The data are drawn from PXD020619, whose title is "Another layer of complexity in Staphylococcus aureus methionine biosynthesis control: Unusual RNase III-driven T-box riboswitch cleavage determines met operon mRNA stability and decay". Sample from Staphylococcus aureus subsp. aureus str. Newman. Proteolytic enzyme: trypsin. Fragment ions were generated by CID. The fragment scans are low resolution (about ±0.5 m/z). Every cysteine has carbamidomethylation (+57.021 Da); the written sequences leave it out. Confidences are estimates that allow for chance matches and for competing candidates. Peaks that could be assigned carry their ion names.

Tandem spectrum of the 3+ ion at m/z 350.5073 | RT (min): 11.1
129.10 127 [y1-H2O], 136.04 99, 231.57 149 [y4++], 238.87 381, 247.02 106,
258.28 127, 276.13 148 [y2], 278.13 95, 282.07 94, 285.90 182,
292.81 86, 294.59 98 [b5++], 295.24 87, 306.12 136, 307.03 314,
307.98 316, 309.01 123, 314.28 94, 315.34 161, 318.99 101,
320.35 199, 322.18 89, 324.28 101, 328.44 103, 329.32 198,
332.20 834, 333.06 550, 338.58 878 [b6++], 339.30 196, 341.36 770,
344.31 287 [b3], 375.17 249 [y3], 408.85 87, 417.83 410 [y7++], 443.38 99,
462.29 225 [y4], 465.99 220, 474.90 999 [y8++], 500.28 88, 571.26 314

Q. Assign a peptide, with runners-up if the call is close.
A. TNKDESVEK, probability 0.99

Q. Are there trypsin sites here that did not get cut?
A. Missed cleavage count: 1; located after K3.